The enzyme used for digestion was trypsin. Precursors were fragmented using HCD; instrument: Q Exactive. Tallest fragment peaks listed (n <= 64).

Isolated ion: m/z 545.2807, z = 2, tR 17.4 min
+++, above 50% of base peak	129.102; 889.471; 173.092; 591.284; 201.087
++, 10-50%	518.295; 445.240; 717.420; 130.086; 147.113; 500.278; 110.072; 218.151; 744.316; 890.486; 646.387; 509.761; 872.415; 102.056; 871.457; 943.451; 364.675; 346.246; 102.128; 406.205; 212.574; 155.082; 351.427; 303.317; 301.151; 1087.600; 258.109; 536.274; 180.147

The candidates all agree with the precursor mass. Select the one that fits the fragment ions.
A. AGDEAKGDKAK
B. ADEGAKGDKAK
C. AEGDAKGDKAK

C.

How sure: high, 99%
Fragment assignments: Imm-E = 102.06, y1-H2O = 129.10, y1-NH3 = 130.09, y1 = 147.11, a2 = 173.09, b2 = 201.09, y2 = 218.15, b3 = 258.11, internal-KGD = 301.15, y3 = 346.25, y9^2+ = 445.24, y5-H2O = 500.28, y10^2+ = 509.76, y5 = 518.30, precursor-H2O^2+ = 536.27, y6 = 646.39, y7 = 717.42, b8 = 744.32, y9-H2O = 871.46, b9 = 872.42, y9 = 889.47, b10 = 943.45